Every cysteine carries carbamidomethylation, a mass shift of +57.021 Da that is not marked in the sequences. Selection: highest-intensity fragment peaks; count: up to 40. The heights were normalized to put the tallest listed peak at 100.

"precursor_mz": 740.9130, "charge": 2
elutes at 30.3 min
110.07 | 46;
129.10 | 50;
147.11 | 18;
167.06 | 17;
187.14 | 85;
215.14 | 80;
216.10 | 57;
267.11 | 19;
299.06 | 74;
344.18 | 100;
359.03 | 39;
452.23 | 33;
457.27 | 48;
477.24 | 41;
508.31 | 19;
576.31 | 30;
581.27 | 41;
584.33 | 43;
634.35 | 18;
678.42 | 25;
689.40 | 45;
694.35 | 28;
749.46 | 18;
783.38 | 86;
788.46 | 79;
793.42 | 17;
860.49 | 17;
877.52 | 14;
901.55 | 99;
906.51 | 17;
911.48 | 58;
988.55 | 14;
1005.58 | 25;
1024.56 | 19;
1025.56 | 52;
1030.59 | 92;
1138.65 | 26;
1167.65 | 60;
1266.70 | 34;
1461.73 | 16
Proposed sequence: TLEIIKPLCHEK
Assignment confidence: 0.99
Other possibilities: none
Monoisotopic mass: 1479.8119 Da
Bond coverage: 6 of 11
Protein match: Porphobilinogen deaminase (SMACR_07975, A0A8S8ZMP3)
Protein positions: 225-236
Species: Sordaria macrospora
Residues the ladder does not order: T1-L2, P7-E11
Ion assignments: 147.11 = y1+, 783.38 = y6+, 911.48 = y7+, 1024.56 = y8+, 1266.70 = y10+, 215.14 = b2+, 344.18 = b3+, 457.27 = b4+, 129.10 = y1-H2O+, 187.14 = a2+, 110.07 = imm(H)
Apparently also in the isolation window: SQVHEIVLVGGSTR, 2+, precursor 741.41. Ions: 216.10 = b2+, 452.23 = b4+, 477.24 = y5+, 576.31 = y6+, 581.27 = b5+, 694.35 = b6+, 788.46 = y8+, 793.42 = b7+, 901.55 = y9+, 906.51 = b8+, 1030.59 = y10+, 1167.65 = y11+

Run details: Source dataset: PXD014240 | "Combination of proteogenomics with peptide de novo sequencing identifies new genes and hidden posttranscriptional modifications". Taxon: Sordaria macrospora. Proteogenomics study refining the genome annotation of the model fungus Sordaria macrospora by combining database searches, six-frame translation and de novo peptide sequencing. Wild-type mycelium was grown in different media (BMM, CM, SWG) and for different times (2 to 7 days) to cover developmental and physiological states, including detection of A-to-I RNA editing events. Recorded for this sample: strain: R19027 (wild type); genotype: wild type; genome: PRJNA391581; material: mycelium; time: 7 days; medium: BMM liquid medium; method: trypsin digestion, pH 8. The proteins underwent trypsin digestion.